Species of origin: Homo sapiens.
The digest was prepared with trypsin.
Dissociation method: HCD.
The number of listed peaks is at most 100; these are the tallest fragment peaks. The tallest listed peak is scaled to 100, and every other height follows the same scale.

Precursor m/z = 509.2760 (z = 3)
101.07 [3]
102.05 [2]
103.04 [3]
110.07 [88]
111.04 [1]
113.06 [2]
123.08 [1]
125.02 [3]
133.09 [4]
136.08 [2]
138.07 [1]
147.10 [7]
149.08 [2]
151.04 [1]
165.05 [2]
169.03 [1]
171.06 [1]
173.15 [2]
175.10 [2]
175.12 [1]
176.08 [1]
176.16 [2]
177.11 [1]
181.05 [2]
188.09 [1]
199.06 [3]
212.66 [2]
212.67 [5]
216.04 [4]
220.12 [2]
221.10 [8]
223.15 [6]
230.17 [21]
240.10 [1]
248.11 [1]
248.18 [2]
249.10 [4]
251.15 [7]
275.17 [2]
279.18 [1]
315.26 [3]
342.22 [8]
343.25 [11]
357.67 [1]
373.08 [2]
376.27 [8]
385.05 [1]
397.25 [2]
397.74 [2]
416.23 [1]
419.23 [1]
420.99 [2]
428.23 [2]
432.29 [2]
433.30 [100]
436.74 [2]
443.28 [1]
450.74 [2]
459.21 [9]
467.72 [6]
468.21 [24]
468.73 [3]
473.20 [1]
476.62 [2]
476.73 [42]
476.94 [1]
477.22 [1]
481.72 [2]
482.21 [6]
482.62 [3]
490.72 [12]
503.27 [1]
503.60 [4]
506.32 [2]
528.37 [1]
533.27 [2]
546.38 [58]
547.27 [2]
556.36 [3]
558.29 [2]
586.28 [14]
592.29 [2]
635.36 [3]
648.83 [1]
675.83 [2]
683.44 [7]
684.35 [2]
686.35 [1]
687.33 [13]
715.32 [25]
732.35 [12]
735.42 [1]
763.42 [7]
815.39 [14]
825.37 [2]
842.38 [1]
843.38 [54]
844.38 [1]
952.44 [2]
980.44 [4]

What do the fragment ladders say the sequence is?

The 3+ precursor ion, m/z 509.2760, has neutral mass 1524.806 Da.

The y-ion series, read from the C-terminus, with a start of 19.018 (water plus a proton):
y1 376.27: +357.25 = K(+229.16)
y2 433.30: +57.03 = G
y3 546.38: +113.08 = L/I
y4 683.44: +137.06 = H
Remaining mass between the last y ion and MH+: 842.37 = an unread stretch

b series | from N-terminus | start H+ (1.007):
b1 343.25: +342.24 = L/I with the terminal +229.16
b2 586.28: +243.03 = Y(+79.97)
b3 715.32: +129.04 = E
b4 843.38: +128.06 = Q
b5 980.44: +137.06 = H
Whole peptide (MH+, less water) minus the last b ion: 527.36 = an unread stretch

The matching sequence is [+229.1629]-LY[+79.9663]EQHLGK[+229.1629], which has a calculated mass of 1524.811 Da. Note that the steps do not separate L from I.

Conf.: 0.99
Peaks accounted for: immonium Q 101.07; immonium E 102.05; immonium H 110.07; immonium Y 136.08; immonium Y(ph) 216.04; internal HL-28 223.15; intact tag 230.17; internal HL 251.15; a1 315.26; y4^2 342.22; b1 343.25; internal Y[+79.9663]E 373.08; y1 376.27; y5-17^2 397.74; y2 433.30; parent-98^3 476.62; b5-18^2 481.72; b5-17^2 482.21; b5^2 490.72; parent-18^3 503.27; parent-17^3 503.60; y3-18 528.37; y3 546.38; b6^2 547.27; a2 558.29; b2 586.28; y7^2 592.29; y4 683.44; a3 687.33; b3 715.32; parent^2 763.42; a4 815.39; b4-18 825.37; b4 843.38; a5 952.44; b5 980.44